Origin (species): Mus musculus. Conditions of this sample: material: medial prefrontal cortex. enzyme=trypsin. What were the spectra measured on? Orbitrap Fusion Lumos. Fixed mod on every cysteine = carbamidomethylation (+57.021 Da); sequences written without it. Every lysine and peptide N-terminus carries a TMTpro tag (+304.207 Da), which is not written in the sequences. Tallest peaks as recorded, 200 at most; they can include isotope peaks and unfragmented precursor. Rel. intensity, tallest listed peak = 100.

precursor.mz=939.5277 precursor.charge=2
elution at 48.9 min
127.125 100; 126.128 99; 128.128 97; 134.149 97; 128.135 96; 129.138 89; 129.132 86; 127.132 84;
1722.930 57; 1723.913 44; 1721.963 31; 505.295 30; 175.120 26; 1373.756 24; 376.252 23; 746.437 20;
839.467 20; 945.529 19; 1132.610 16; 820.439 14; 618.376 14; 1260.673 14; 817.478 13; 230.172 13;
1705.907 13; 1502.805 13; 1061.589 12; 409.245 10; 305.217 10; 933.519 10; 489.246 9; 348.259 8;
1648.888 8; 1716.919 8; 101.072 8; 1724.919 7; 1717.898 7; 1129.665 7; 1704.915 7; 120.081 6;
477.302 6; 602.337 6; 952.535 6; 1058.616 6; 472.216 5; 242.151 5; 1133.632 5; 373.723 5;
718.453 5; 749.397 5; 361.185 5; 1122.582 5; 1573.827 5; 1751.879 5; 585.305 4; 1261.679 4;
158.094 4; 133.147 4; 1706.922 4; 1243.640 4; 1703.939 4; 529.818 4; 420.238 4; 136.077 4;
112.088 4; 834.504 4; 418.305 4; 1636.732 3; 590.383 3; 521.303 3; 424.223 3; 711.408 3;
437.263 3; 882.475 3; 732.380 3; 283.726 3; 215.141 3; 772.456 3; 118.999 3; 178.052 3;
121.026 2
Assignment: AELQAQIAFLQGER 99%
PTMs: only the fixed ones
Elemental formula: C77[13C]7H137N21[15N]2O25
Error: +4.1 ppm
Bonds covered: 12 of 13
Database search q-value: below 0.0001
Source protein: Striatin (Strn, O55106)
Protein positions: 75-88
Protein's organism: Mus musculus
Measured neutral mass: 1877.041 Da
Peak annotations:
ion	m/z
imm(Q)	101.072
imm(R-NH3)	112.088
imm(F)	120.081
reporter ion	126.128
reporter ion	127.125
reporter ion	127.132
reporter ion	128.128
reporter ion	128.135
reporter ion	129.132
reporter ion	129.138
reporter ion	133.147
reporter ion	134.149
y1-NH3	158.094
y1	175.120
internal LQ	242.151
intact tag	305.217
a1	348.259
y3	361.185
b1	376.252
y4-NH3	472.216
a2	477.302
y4	489.246
b2	505.295
y5-NH3	585.305
a3	590.383
y5	602.337
b3	618.376
y6-NH3	732.380
b4	746.437
y6	749.397
b5	817.478
y7	820.439
y8	933.519
b6	945.529
b7	1058.616
y9	1061.589
b8	1129.665
y10	1132.610
y11-NH3	1243.640
y11	1260.673
y11 13C	1261.679
y12	1373.756
y13	1502.805
b13	1703.939